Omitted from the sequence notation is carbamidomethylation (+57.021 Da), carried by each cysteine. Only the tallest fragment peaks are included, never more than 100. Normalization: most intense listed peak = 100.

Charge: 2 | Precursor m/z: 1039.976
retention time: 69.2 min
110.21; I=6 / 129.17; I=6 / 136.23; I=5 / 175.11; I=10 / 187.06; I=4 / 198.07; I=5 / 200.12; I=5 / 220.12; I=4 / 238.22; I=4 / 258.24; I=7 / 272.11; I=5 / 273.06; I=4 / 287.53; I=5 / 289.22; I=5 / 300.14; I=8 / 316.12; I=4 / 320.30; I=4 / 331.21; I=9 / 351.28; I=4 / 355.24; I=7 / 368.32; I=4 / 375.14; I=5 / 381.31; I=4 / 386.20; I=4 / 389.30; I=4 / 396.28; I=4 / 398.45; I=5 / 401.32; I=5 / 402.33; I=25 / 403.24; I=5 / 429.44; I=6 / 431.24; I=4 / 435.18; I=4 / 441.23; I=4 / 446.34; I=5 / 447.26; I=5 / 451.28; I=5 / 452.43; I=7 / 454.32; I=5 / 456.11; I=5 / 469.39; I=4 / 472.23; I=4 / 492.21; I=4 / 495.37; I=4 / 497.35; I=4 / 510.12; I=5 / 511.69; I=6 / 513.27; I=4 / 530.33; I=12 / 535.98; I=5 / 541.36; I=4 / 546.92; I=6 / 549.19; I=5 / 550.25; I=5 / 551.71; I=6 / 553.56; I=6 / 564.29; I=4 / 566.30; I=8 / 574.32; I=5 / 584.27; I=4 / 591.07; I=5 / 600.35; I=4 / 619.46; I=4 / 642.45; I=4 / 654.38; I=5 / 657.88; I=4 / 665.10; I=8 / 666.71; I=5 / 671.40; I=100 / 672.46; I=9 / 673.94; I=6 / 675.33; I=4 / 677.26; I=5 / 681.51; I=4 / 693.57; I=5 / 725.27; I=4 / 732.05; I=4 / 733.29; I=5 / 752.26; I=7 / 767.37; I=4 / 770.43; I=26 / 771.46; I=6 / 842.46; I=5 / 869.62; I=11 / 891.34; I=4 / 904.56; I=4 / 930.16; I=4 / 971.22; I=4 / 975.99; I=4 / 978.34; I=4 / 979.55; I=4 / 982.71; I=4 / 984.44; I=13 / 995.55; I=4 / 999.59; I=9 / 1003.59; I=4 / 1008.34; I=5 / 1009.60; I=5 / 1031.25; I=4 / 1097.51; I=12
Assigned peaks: imm Y = 136.23 | y1 = 175.11 | b3-H2O = 198.07 | y2 = 289.22 | b4 = 331.21 | y3 or b5 = 402.33 | b6-NH3 = 513.27 | b6 = 530.33 | y5 = 574.32 | y6-NH3 = 654.38 | y6 = 671.40 | y6+i = 672.46 | b7-H2O = 675.33 | y7 = 770.43 | y7+i = 771.46 | y8 = 869.62 | y9 = 984.44 | y10 = 1097.51
Proposed peptide: GSADAQYCELDVVPGDLNR (0.99)
Mods: only the fixed ones
Chemical formula: C86H135N25O33S
Calculated mass: 2077.9375 Da
Backbone bonds with an ion: 10 of 18
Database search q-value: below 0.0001
Observed mass: 2077.937 Da

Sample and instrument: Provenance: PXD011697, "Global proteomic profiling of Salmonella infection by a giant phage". Conditions of this sample: organism: Salmonella enterica serovar Typhimurium; material: cells; medium: M9CA medium with glucose. Proteins were proteolysed with trypsin. Acquisition was done on Orbitrap Fusion Lumos. Expect fragment mass errors of up to 0.5 m/z.